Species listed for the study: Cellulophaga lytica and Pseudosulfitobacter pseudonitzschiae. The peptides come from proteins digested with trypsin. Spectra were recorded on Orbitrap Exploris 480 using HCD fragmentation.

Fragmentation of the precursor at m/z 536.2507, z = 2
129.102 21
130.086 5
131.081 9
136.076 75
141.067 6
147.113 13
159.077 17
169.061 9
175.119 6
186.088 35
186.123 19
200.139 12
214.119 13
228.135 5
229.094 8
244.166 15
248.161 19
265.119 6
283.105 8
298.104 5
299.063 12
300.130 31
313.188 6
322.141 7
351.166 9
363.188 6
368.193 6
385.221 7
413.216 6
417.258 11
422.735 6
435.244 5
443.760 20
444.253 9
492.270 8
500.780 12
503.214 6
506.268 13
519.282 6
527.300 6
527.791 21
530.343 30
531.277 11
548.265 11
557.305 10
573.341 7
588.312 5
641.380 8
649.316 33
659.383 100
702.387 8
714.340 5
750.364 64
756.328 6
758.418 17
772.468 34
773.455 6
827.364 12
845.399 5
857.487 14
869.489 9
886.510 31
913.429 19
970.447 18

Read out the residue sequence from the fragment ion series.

The precursor at m/z 536.2507, charge 2+, has a neutral mass of 1070.487 Da.

With water plus a proton (19.018) as the starting point, the y ladder from the C-terminus reads:
y1 147.113: +128.095 = K
y2 248.161: +101.048 = T
y3 363.188: +115.027 = D
y5 548.265: +185.077 = a gap that could be A + N, or G + Q
y6 649.316: +101.051 = T
y7 750.364: +101.048 = T
y8 913.429: +163.065 = Y
y9 970.447: +57.018 = G
Intact peptide (MH+) less the final y ion: 101.05 = T

Take a proton (1.007) as the start and read the b series from the N-terminus:
b2 159.077: +158.070 = a gap that could be A + S, or G + T
b3 322.141: +163.064 = Y

Partial sequence: TGYTT<gap 185.077>DTK.

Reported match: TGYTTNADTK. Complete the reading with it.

185.077 Da is NA, whose residues add up to 185.080.
Whole peptide: calculated 1070.488 Da, measured 1070.487.

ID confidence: very high
Fragment assignments: 129.102 -> y1-H2O | 130.086 -> y1-NH3 | 131.081 -> a2 | 136.076 -> immonium Y | 141.067 -> b2-H2O | 147.113 -> y1 | 159.077 -> b2 | 248.161 -> y2 | 322.141 -> b3 | 363.188 -> y3 | 548.265 -> y5 | 649.316 -> y6 | 750.364 -> y7 | 913.429 -> y8 | 970.447 -> y9
Probably co-isolated: ANNIELNRK, charge 2, m/z 536.30; its peaks: 186.088 -> b2 | 300.130 -> b3 | 413.216 -> b4 | 417.258 -> y3 | 530.343 -> y4 | 659.383 -> y5 | 772.468 -> y6 | 886.510 -> y7